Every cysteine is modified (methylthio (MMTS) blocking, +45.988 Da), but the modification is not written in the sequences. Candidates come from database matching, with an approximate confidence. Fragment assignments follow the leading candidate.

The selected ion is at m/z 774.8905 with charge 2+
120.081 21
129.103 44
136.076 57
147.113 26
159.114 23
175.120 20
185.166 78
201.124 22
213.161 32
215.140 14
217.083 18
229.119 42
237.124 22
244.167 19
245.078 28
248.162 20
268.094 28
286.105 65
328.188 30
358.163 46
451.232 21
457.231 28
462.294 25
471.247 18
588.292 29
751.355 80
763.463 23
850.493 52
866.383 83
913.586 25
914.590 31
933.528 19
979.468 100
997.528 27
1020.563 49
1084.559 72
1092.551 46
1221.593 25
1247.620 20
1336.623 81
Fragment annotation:
y1 +R: 175.120
y3 +FE: 451.232
y4 +H: 588.292
y5 +Y: 751.355
y6 +D: 866.383
y7 +L: 979.468
y8 +L: 1092.551
y9 +E: 1221.593
y10 +D: 1336.623
b2 +VL: 213.161
b3 +D: 328.188
b4 +E: 457.231
a2: 185.166
internal LD-28: 201.124
internal DE-28: 217.083
internal LD: 229.119
internal DE: 245.078
internal LDE: 358.163
internal LDEL: 471.247
immonium F: 120.081
immonium Y: 136.076
Rank 1: VLDELLDYHFER
Confidence in the match: 0.99
Lower-ranked matches: none
PTMs: none
Monoisotopic mass: 1547.7620 Da
Precursor error: +2.9 ppm
Bonds covered: 9 of 11
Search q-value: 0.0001
Order not fixed by the main ion series: V1-L2, F10-E11

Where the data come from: The biological source of the sample is Saccharomyces cerevisiae. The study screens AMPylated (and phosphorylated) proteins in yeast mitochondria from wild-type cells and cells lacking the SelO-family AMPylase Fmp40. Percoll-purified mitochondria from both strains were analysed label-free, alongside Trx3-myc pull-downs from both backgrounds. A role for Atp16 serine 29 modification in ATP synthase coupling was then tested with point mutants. Digest: trypsin.